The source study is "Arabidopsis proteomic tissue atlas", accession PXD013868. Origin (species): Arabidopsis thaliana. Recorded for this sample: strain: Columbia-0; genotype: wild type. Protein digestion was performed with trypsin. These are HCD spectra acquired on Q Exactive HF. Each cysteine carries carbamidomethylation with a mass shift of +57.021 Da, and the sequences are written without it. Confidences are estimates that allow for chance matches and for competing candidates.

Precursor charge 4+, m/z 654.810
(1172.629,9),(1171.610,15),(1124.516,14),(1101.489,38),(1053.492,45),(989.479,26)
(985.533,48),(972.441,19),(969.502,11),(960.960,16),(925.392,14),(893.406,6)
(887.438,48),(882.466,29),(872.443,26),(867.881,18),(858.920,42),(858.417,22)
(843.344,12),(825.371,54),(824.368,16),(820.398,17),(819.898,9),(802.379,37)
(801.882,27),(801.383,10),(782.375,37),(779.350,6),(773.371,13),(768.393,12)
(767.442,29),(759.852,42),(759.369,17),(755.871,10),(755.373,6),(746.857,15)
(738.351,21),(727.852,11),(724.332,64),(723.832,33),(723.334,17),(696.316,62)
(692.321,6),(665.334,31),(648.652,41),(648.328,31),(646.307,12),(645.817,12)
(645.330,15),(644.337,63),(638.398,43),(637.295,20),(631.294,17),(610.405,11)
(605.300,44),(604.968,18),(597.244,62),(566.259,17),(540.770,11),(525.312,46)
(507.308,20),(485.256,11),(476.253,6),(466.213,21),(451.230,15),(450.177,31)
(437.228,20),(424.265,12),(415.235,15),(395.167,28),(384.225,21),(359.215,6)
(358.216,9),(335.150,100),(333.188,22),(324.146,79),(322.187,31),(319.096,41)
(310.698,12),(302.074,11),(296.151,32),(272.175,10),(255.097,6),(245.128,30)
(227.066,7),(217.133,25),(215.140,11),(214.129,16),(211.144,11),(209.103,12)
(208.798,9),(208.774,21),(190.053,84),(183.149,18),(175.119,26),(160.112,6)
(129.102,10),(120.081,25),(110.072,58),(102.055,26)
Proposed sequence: GRPLTLEDSEAGEHAPLM(+15.99)VFDCR (prob. 99%)
Modified residues: oxidation on M18
Elemental formula: C110H174N32O38S2
Theoretical neutral mass: 2615.2108 Da
Matched intensity: 46%
Bond coverage: 18 of 22
Species: Arabidopsis thaliana
Measured neutral mass: 2615.211 Da
Residues whose order the peaks leave open: G1-R2, P3-L4, G12-E13, P16-L17
Annotated peaks: 102.055 (imm. E), 110.072 (imm. H), 120.081 (imm. F), 175.119 (y1), 183.149 (internal PL-CO), 209.103 (internal HA), 211.144 (internal PL), 214.129 (b2), 215.140 (internal LT), 310.698 (b6-H2O++), 335.150 (y2), 384.225 (b7++), 395.167 (internal AGEH), 424.265 (b4), 450.177 (y3), 476.253 (b9-H2O++), 485.256 (b9++), 507.308 (b5-H2O), 525.312 (b5), 540.770 (b10-H2O++), 597.244 (y4), 610.405 (a6), 631.294 (y10++), 638.398 (b6), 696.316 (y5), 724.332 (y12++), 738.351 (b14-NH3++), 746.857 (b14++), 759.852 (y13++), 767.442 (b7), 773.371 (b15-H2O++), 779.350 (y6-CH4SO), 782.375 (b15++), 824.368 (y14++), 843.344 (y6), 867.881 (y15++), 882.466 (b8), 887.438 (b17++), 925.392 (y16++), 960.960 (b18++), 969.502 (b9), 1053.492 (y8), 1124.516 (y9)